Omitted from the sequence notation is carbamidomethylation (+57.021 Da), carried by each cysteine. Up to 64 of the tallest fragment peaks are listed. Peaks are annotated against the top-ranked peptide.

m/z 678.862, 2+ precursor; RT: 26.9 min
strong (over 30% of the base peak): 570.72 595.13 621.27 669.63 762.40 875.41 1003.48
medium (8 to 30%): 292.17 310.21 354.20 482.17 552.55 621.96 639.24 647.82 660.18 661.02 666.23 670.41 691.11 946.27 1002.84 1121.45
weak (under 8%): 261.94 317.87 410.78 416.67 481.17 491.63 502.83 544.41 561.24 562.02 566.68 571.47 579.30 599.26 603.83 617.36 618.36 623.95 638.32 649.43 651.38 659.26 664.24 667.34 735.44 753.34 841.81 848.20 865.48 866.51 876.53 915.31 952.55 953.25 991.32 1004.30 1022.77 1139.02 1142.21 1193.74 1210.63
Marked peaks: 691.11 y7 | 762.40 y8 | 875.41 y9 | 946.27 y10 | 1003.48 y11 | 570.72 y12++ | 621.27 y13++ | 354.20 b3 | 482.17 b5 | 595.13 b6 | 666.23 b7 | 753.34 b8 | 953.25 b10 | 1210.63 b13 | 848.20 b9-H2O | 1121.45 b12-H2O | 669.63 p-H2O++ | 667.34 b7 13C | 876.53 y9 13C | 1004.30 y11 13C
Best match: DTHGALASLSSVAK [0.99]
Mods: none
Chemical formula: C57H97N17O21
Monoisotopic mass: 1355.7045 Da
Share of listed intensity explained: 63%
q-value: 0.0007
From protein: Formate acetyltransferase (C8U37_10827, A0A2T5IKY9)
Measured neutral mass: 1355.709 Da
Order not fixed by the main ion series: L9-S10, S11-A13

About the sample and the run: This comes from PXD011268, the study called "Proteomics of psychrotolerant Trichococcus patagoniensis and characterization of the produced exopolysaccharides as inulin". organism=Trichococcus patagoniensis. The peptides result from digestion with trypsin. Spectra were recorded on LTQ Orbitrap using CID fragmentation. Fragment m/z values are accurate only to about 0.5.